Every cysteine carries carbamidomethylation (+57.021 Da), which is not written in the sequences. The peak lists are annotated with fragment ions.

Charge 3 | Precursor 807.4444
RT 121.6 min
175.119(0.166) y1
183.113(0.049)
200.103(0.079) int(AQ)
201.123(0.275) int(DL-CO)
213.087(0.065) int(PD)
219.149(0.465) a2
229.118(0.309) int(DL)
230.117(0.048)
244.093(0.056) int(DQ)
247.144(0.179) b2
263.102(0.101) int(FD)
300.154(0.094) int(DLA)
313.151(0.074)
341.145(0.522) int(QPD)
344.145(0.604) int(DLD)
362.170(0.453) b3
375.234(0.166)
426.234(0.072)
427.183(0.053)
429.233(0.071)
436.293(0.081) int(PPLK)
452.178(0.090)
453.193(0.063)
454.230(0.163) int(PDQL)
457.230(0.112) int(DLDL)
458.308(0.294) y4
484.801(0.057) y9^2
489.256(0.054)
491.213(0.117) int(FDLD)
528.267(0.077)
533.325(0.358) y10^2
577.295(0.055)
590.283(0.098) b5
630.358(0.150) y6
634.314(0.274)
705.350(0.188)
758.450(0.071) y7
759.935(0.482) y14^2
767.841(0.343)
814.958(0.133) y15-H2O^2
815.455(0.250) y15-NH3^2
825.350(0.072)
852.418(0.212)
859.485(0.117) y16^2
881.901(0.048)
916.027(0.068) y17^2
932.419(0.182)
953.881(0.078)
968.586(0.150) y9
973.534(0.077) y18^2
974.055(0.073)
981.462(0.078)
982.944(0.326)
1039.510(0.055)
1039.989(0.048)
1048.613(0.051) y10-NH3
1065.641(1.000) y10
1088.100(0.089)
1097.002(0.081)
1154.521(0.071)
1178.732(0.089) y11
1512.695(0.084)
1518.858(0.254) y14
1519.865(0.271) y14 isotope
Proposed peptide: VFDLDLAQPDQLPPLKGDGLLR, probability 99%
Calculated mass: 2419.3111 Da
Error: +0.1 ppm
Intensity explained: 71%
Backbone bonds with an ion: 13 of 21
Protein match: Alpha-1,2-fucosyltransferase, putative (SPO3391, Q5LN21)
Position in protein: 49-70
Order not shown by the fragments: V1-F2, A7-Q8, P9-Q11, P14-L15, G17-D18, G19-L21

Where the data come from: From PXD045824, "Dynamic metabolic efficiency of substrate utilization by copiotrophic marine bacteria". The study covers Alteromonas macleodii and Ruegeria pomeroyi DSS-3. Recorded for this sample: strain: DSS-3; material: cells; medium: acetate. The protease here was trypsin. Acquisition was done on Orbitrap Fusion.